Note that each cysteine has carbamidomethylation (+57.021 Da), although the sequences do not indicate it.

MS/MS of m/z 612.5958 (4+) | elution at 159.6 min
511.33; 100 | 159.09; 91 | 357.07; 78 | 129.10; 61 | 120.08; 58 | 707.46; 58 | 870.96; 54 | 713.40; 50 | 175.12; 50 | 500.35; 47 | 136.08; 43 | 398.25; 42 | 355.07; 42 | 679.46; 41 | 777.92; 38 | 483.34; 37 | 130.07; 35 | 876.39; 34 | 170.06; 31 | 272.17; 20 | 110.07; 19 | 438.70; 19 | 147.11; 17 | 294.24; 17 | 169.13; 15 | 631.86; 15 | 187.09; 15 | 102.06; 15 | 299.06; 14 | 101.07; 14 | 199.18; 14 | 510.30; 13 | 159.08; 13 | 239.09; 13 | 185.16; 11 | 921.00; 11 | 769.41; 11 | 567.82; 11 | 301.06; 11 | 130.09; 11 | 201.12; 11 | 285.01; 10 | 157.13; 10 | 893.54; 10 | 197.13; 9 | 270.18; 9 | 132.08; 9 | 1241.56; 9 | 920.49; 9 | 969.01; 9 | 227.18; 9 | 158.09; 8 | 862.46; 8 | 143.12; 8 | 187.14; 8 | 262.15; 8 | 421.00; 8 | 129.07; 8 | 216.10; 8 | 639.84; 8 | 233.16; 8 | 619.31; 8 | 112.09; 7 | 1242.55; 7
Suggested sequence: RLQLPVWEYKDRFTDILVR (0.99)
Theoretical neutral mass: 2446.3485 Da
Error: +2.3 ppm
Cleavages seen: 11 of 18
From protein: ATP-dependent RNA helicase DHX15 (DHX15, O43143)
Position in protein: 134-152
Organism: Homo sapiens
Order not fixed by the main ion series: R1-Q3, R12-D15, I16-V18
Annotation:
* 511.33 = b4
* 159.09 = immonium W
* 120.08 = immonium F
* 707.46 = b6
* 870.96 = y13^2+
* 713.40 = y11^2+
* 175.12 = y1
* 500.35 = y4
* 136.08 = immonium Y
* 398.25 = b3
* 679.46 = a6
* 777.92 = y12^2+
* 483.34 = a4
* 169.13 = internal PV-CO
* 631.86 = y10^2+
* 102.06 = immonium E
* 101.07 = immonium Q
* 199.18 = internal IL-CO
* 510.30 = y8^2+
* 921.00 = y14^2+ 13C
* 769.41 = y12-NH3^2+
* 567.82 = y9^2+
* 893.54 = b7
* 197.13 = internal PV
* 920.49 = y14^2+
* 969.01 = y15^2+
* 227.18 = internal IL
* 158.09 = y1-NH3
* 112.09 = immonium R-NH3

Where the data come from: organism=Homo sapiens. Recorded for this sample: material: peripheral blood mononuclear cells; treatment: inflammatory stimulation plus dexamethasone; extract: nuclear proteins; method: Q Exactive LC-MS/MS. Proteins were cut into peptides with trypsin. Frag. method: HCD.